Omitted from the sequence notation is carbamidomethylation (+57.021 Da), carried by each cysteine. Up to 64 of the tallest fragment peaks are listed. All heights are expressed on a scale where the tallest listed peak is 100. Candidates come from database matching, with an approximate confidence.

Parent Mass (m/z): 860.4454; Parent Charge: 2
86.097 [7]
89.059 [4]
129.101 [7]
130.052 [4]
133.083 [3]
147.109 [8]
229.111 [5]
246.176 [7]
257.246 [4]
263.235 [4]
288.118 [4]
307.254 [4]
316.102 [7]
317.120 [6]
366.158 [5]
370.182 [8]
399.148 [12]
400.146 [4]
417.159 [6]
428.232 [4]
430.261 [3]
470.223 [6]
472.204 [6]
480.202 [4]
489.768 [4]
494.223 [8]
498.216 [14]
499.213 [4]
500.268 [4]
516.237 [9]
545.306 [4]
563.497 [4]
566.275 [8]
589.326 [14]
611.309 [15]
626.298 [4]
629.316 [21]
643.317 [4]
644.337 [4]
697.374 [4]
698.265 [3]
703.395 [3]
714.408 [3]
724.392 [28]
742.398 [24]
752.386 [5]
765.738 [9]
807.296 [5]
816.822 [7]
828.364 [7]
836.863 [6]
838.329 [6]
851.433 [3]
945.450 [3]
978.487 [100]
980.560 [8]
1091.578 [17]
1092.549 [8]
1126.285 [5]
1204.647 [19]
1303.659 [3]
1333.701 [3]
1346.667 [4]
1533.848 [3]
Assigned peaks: {"y(6)": 589.326, "y(7)": 752.386, "y(9)": 978.487, "y(10)": 1091.578, "y(11)": 1204.647, "b(4)": 417.159, "b(5)": 516.237, "b(6)": 629.316, "b(7)": 742.398, "b(13)": 1346.667, "y(1)-H2O": 129.101, "b(4)-H2O": 399.148, "b(5)-H2O": 498.216, "b(6)-H2O": 611.309, "b(7)-H2O": 724.392, "a(3)": 288.118, "a(7)": 714.408, "precursor-H2O++": 851.433, "imm L/I": 86.097}
Top hit: EGETVLLPEYGGTQVK (confidence 90%)
Modified residues: none
Molecular formula: C76H122N18O27
Monoisotopic mass: 1718.8727 Da
Mass error: +2.1 ppm
Explained intensity: 58%
Bonds covered: 7 of 15
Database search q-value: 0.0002
Protein match: Protein groES (L484_010016, W9QG08)
Location: 63-78

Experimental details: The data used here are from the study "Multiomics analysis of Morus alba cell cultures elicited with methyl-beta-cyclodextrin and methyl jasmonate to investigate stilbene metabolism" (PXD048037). Material from Morus alba was analysed. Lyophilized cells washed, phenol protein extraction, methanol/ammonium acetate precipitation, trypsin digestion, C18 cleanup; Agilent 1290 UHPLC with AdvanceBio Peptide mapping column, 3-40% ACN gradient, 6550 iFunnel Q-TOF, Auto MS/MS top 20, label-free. Experimental condition: material: suspension culture cells; extract: total protein, phenol extraction, tryptic digest. The proteins were cleaved with trypsin. Instrument: 6550 iFunnel Q-TOF LC/MS, CID.